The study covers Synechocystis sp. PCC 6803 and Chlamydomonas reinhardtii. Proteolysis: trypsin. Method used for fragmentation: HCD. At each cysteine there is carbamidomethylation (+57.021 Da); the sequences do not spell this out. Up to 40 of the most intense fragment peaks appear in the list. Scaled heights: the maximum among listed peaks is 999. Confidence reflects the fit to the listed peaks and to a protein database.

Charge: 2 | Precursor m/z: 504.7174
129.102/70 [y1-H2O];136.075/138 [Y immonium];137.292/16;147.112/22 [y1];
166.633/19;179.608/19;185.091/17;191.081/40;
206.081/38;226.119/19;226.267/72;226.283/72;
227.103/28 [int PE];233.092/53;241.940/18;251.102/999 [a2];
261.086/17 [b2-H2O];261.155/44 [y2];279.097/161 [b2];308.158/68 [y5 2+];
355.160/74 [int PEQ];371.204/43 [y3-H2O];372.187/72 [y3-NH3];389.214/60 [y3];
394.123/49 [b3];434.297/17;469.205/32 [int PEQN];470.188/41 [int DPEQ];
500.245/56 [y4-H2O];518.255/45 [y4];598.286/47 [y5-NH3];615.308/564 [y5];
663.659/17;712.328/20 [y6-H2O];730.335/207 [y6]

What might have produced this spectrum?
{"DYDPEQNK": "confident"}

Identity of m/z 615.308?
m/z 615.308 is labelled y5, which refers to the last 5 residues (PEQNK), charge 1+.

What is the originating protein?
Photosystem I P700 chlorophyll a apoprotein A2 (psaB, P09144, Chlamydomonas reinhardtii), residues 398 to 405.